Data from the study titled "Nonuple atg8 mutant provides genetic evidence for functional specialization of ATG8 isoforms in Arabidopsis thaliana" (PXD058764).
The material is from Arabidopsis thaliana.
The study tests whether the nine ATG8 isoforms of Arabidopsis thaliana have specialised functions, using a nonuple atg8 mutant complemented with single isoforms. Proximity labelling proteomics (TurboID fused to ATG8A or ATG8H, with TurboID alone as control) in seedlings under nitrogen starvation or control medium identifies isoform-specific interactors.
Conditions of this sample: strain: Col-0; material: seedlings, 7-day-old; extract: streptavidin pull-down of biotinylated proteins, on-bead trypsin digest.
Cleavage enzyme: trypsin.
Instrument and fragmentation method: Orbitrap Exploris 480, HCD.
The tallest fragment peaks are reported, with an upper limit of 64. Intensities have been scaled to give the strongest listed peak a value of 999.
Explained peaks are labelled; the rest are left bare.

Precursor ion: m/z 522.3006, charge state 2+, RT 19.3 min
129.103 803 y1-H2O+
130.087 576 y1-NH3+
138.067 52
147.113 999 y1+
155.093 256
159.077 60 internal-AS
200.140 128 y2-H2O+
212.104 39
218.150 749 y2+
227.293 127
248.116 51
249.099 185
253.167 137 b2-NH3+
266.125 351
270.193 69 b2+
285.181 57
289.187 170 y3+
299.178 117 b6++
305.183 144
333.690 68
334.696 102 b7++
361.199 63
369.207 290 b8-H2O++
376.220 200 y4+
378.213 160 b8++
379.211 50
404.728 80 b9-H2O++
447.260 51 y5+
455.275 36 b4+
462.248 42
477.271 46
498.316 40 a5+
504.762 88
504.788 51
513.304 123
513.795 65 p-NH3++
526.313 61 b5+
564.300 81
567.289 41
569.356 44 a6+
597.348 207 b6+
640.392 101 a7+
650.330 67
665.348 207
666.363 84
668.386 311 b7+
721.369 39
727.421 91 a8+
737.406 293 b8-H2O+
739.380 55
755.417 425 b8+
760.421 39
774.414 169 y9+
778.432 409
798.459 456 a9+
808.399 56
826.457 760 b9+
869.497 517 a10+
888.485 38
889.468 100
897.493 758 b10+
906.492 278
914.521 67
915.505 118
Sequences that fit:
#1 LRGQAAASAAK 99%
Mods: none | Source protein: Large ribosomal subunit protein uL2z (RPL8A, P46286) | Location: 246-256 | Protein's organism: Arabidopsis thaliana | Order not fixed by the main ion series: L1-R2, G3-Q4